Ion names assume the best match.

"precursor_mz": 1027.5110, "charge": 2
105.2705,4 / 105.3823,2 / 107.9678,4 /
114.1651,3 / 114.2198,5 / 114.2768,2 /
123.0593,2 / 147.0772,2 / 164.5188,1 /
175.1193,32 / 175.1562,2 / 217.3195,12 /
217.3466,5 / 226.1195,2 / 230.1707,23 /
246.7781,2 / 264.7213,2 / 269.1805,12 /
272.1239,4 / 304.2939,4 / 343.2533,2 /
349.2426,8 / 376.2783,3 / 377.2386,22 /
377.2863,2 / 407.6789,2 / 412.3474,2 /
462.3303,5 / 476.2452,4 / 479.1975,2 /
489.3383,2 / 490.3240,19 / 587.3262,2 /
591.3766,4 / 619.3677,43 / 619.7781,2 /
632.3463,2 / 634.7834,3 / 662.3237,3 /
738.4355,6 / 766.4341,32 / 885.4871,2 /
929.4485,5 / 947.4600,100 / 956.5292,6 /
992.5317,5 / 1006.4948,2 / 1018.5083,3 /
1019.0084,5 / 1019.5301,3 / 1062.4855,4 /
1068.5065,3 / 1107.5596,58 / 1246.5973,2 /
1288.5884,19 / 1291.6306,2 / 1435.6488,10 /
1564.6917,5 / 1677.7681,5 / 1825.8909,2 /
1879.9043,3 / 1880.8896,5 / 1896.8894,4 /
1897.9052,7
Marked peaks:
947.4600: y8
1107.5596: b7
619.3677: b3
766.4341: b4
175.1193: y1
230.1707: cleaved tag
377.2386: b1
1288.5884: y11
490.3240: b2
1435.6488: y12
349.2426: a1
738.4355: a4
1564.6917: y13
929.4485: y8-18
1019.0084: p-17^2+
462.3303: a2
992.5317: b6
1677.7681: y14
591.3766: a3
1062.4855: y9
476.2452: y4
1018.5083: p-18^2+
662.3237: y5
1879.9043: b14
1291.6306: b9
Sequence: (tmt)-FLEFPEDPSTWSVDR, 99%
PTMs: a TMT 6/10/11-plex tag on the N-terminus; Elemental formula: C92[13C]4H137N20[15N]O29; Precursor mass error: +3.8 ppm; Share of listed intensity explained: 77%; Bonds covered: 10 of 14; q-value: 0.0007; Residues whose order the peaks leave open: P5-E6, P8-S9, S12-D14

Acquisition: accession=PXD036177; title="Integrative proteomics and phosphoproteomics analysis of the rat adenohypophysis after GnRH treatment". Sample source (organism): Rattus norvegicus. Conditions of this sample: material: adenohypophysis; multiplexed conditions: negative control and GnRH (gonadorelin) treated. The peptides come from proteins digested with trypsin. Data were collected with HCD fragmentation on Q Exactive HF.